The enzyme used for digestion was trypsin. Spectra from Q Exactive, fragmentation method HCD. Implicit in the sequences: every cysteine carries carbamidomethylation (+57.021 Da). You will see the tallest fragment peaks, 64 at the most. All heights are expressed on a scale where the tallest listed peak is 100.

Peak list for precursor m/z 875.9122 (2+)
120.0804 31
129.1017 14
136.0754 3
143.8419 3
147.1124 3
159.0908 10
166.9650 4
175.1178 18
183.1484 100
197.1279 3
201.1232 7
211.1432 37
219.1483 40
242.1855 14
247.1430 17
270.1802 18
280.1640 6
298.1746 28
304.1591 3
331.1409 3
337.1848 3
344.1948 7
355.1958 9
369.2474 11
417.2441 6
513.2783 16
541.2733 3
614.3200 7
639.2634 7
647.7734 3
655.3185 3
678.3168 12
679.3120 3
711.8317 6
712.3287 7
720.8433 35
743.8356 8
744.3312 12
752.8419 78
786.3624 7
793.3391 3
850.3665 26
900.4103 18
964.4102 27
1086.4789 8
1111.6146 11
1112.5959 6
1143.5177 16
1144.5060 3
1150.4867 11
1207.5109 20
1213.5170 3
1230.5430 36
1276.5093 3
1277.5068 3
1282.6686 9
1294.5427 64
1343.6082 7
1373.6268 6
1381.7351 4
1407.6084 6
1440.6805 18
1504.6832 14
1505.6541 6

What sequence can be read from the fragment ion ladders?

Precursor m/z = 875.9122, charge = 2+, neutral mass = 1749.810 Da.

y ions in order from the C-terminus, measured from water plus a proton (19.018):
y1 175.1178: +156.1000 = R
y2 304.1591: +129.0413 = E
y3 417.2441: +113.0850 = L/I
y5 678.3168: +261.0727 = perhaps C(+57.02) + T, or M(+15.99) + N (order unknown)
y6 793.3391: +115.0223 = D
y7 850.3665: +57.0274 = G
y8 964.4102: +114.0437 = N
y9 1150.4867: +186.0765 = W
y10 1207.5109: +57.0242 = G
y11 1294.5427: +87.0318 = S
y12 1407.6084: +113.0657 = L/I
Last y ion to MH+: 343.21 = residues not identified by this step

With a proton (1.007) as the starting point, the b ladder from the N-terminus reads:
b2 247.1430: +246.1357 = perhaps F + V (order unknown)
b3 344.1948: +97.0518 = P

Partial sequence: <246.1357>PLSGWNGD<261.0727>LER. L = Leu or Ile.

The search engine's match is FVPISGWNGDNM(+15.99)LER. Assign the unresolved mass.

246.1357: FV, 246.137 by calculation
261.0727: NM(+15.99), 261.078 by calculation
Whole peptide: calculated 1749.814 Da, measured 1749.810.

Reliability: very high, 99%
Ions assigned:
175.1178: y1
304.1591: y2
417.2441: y3
678.3168: y5
793.3391: y6
850.3665: y7
964.4102: y8
1150.4867: y9
1207.5109: y10
1294.5427: y11
647.7734: y11^2
1407.6084: y12
1504.6832: y13
752.8419: y13^2
247.1430: b2
344.1948: b3
614.3200: y5-CH4SO
900.4103: y8-CH4SO
1143.5177: y10-CH4SO
1230.5430: y11-CH4SO
1277.5068: y11-NH3
639.2634: y11-NH3^2
1440.6805: y13-CH4SO
720.8433: y13-CH4SO^2
743.8356: y13-H2O^2
744.3312: y13-NH3^2
219.1483: a2
183.1484: internal-PI-CO
197.1279: internal-VP
201.1232: internal-IS
211.1432: internal-PI
280.1640: internal-PIS-H2O
298.1746: internal-PIS
331.1409: internal-SGW
355.1958: internal-PISG
541.2733: internal-PISGW
655.3185: internal-PISGWN
120.0804: imm F
159.0908: imm W